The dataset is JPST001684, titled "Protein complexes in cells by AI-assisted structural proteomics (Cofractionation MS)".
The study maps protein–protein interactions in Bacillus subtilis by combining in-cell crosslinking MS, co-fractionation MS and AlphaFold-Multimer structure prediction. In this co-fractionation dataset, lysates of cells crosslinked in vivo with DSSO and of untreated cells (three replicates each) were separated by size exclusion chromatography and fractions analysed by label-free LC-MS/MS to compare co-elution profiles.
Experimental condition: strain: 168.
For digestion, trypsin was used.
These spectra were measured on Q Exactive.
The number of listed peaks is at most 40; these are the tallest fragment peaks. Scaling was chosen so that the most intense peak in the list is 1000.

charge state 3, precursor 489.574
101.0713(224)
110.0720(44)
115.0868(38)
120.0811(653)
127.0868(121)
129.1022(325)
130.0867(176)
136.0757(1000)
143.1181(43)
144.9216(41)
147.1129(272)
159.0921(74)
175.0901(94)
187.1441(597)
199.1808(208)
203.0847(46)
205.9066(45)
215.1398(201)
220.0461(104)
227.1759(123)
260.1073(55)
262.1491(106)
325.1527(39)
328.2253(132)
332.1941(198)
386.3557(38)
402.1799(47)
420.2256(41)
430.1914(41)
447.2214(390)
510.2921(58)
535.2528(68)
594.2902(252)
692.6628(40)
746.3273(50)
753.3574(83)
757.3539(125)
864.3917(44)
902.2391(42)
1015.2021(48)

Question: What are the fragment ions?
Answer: 147.1129 y1 | 420.2256 y3 | 535.2528 y4 | 753.3574 y6 | 203.0847 b2 | 402.1799 b4 | 129.1022 y1-H2O | 130.0867 y1-NH3 | 864.3917 y7-NH3 | 175.0901 a2 | 101.0713 imm(Q) | 120.0811 imm(F) | 159.0921 imm(W)

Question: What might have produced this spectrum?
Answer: AMQAALQAFDSWK
ID confidence: 99%

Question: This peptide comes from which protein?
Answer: 1-pyrroline-5-carboxylate dehydrogenase (rocA, P39634), residues 78 to 90.

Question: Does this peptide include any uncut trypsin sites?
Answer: Missed cleavages: none.